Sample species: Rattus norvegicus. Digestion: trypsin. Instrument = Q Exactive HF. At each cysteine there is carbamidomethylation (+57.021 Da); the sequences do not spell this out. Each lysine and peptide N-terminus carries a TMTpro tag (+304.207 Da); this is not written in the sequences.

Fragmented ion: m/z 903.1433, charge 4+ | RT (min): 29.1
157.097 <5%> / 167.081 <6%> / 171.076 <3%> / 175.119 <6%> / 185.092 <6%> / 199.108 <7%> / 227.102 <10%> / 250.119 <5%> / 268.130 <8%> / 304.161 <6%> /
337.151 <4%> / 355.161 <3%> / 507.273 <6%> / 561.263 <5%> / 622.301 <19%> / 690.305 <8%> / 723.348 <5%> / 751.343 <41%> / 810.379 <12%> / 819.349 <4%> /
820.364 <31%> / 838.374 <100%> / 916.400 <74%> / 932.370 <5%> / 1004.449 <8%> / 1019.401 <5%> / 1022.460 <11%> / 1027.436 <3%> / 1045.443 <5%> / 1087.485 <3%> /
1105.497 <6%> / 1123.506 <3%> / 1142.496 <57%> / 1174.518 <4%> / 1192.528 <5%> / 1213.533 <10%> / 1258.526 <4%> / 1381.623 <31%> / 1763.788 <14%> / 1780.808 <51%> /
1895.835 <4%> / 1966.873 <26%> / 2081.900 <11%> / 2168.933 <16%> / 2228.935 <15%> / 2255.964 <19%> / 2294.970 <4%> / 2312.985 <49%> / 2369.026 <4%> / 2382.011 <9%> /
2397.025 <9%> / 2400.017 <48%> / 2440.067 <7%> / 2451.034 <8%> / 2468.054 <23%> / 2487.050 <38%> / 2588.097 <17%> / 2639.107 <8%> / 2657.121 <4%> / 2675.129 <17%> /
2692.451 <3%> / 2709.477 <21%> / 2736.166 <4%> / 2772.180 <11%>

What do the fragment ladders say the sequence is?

The precursor m/z of 903.1433 at charge 4+ translates to a neutral mass of 3608.544 Da.

The y-ion series, read from the C-terminus, with a start of 19.018 (water plus a proton):
y1 175.119: +156.101 = R
y2 304.161: +129.042 = E
y4 561.263: +257.102 = a gap that may be A + W, or C(+57.02) + P, or E + Q (this step gives no order)
y5 690.305: +129.042 = E
y6 819.349: +129.044 = E
y7 916.400: +97.051 = P
y8 1045.443: +129.043 = E
y9 1142.496: +97.053 = P
y10 1213.533: +71.037 = A
y12 1381.623: +168.090 = a gap that may be A + P (this step gives no order)
y? 1780.808: +399.185 = an open gap
y? 1895.835: +115.027 = D
y? 1966.873: +71.038 = A
y? 2081.900: +115.027 = D
y? 2168.933: +87.033 = S
y? 2255.964: +87.031 = S
y? 2312.985: +57.021 = G
y? 2400.017: +87.032 = S
y? 2487.050: +87.033 = S
y? 2588.097: +101.047 = T
y? 2675.129: +87.032 = S
y? 2772.180: +97.051 = P
Remaining mass between the last y ion and MH+: 837.37 = an open gap

b ions read from the N-terminal end; the starting point is a proton (1.007):
b2 507.273: +506.266 = a gap that may be A + M, or D + S, after taking off the terminal +304.21 (this step gives no order)
b3 622.301: +115.028 = D
b4 751.343: +129.042 = E
b5 838.374: +87.031 = S
b7 1022.460: +184.086 = a gap that may be P + S (this step gives no order)
b8 1123.506: +101.046 = T
b? 2228.935: +1105.429 = an open gap
b? 2397.025: +168.090 = a gap that may be A + P (this step gives no order)
b? 2468.054: +71.029 = A

Combined: [506.266 Da]DESPSTSSGSSDAD[399.185 Da][168.090 Da]APEPEE[257.102 Da]ER. These steps give only the mass of each gap.

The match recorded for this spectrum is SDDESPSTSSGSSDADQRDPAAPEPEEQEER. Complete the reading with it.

The gap of 506.266 is [TMTpro]-SD, calculated 506.266.
The gap of 399.185 is QRD, calculated 399.187.
The gap of 168.090 is PA, calculated 168.090.
The gap of 257.102 is QE, calculated 257.101.
Calculated mass 3608.543 Da; observed 3608.544 Da.

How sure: 99%
Interpreted peaks: 157.097 (internal SP-CO), 167.081 (internal SP-H2O), 175.119 (y1), 185.092 (internal SP), 199.108 (internal PE-CO), 227.102 (internal PE), 304.161 (y2), 355.161 (internal DPAA), 507.273 (b2), 561.263 (y4), 622.301 (b3), 690.305 (y5), 723.348 (a4), 751.343 (b4), 810.379 (a5), 819.349 (y6), 820.364 (b5-H2O), 838.374 (b5), 916.400 (y7), 1004.449 (b7-H2O), 1022.460 (b7), 1027.436 (y8-H2O), 1045.443 (y8), 1105.497 (b8-H2O), 1123.506 (b8), 1142.496 (y9), 1192.528 (b9-H2O), 1213.533 (y10), 1381.623 (y12), 1763.788 (y15-NH3), 1780.808 (y15), 1895.835 (y16), 1966.873 (y17), 2081.900 (y18), 2168.933 (y19), 2228.935 (b19), 2255.964 (y20), 2294.970 (y21-H2O), 2312.985 (y21), 2369.026 (a21), 2382.011 (y22-H2O), 2397.025 (b21), 2400.017 (y22), 2440.067 (a22), 2451.034 (b22-NH3), 2468.054 (b22), 2487.050 (y23), 2588.097 (y24), 2657.121 (y25-H2O), 2675.129 (y25), 2772.180 (y26)